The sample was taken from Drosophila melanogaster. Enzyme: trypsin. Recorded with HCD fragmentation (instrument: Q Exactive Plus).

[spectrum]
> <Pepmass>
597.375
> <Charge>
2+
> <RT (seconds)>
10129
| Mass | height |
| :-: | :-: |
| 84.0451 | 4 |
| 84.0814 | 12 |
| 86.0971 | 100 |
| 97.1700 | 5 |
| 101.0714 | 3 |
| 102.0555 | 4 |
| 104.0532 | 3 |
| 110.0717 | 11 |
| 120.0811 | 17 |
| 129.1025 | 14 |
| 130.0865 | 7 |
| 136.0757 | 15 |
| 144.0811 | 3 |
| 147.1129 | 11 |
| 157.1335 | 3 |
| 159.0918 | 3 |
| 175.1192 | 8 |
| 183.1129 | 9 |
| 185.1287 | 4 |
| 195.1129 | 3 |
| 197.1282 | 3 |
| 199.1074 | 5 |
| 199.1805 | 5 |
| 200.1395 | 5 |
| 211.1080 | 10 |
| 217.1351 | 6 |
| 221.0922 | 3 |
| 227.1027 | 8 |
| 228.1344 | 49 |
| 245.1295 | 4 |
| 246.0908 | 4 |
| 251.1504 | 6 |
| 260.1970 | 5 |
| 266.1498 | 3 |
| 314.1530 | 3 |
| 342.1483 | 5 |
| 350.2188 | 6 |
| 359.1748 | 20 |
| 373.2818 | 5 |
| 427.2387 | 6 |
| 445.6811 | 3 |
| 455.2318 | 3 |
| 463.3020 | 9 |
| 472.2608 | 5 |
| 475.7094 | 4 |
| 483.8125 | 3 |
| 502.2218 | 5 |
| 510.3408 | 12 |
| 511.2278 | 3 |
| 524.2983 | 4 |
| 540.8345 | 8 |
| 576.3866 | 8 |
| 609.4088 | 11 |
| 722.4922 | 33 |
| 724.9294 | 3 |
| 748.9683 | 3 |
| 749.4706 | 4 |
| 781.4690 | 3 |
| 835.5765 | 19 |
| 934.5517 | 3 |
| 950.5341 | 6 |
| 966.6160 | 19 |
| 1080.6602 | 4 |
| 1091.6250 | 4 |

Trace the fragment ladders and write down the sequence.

The 2+ precursor ion, m/z 597.375, has neutral mass 1192.735 Da.

y series read C-terminus first; origin at water plus a proton (19.018):
y1 147.1129: +128.0951 = K
y2 260.1970: +113.0841 = L/I
y3 373.2818: +113.0848 = L/I
y4 510.3408: +137.0590 = H
y5 609.4088: +99.0680 = V
y6 722.4922: +113.0834 = L/I
y7 835.5765: +113.0843 = L/I
y8 966.6160: +131.0395 = M
y9 1080.6602: +114.0442 = N
From the final y ion to the full peptide (MH+): 113.08 = L/I

Series: b; read from: N-terminus; start: a proton (1.007):
b2 228.1344: +227.1271 = a gap, perhaps A + R, or L/I + N, or Q + V
b3 359.1748: +131.0404 = M
b4 472.2608: +113.0860 = L/I
b ion 934.5517: +462.2909 = a gap of unknown composition
Subtract the last b ion from the whole peptide (MH+, less water): 241.18 = a gap, perhaps K + L/I

The peptide assignment is LNMILVHILK, for which the calculated mass is 1192.737 Da. The masses do not tell L from I, so that choice is not read from the ladders.

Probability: 0.99
What each peak is: 147.11 -> y1, 260.20 -> y2, 373.28 -> y3, 510.34 -> y4, 609.41 -> y5, 722.49 -> y6, 835.58 -> y7, 966.62 -> y8, 483.81 -> y8++, 1080.66 -> y9, 540.83 -> y9++, 228.13 -> b2, 359.17 -> b3, 472.26 -> b4, 934.55 -> b8, 129.10 -> y1-H2O, 130.09 -> y1-NH3, 211.11 -> b2-NH3, 342.15 -> b3-NH3, 455.23 -> b4-NH3, 200.14 -> a2, 217.14 -> internal MI-CO, 245.13 -> internal MI, 246.09 -> internal NM, 251.15 -> internal HI, 350.22 -> internal LVH, 463.30 -> internal ILVH, 84.08 -> K-NH3 immonium, 86.10 -> L/I immonium, 104.05 -> M immonium, 110.07 -> H immonium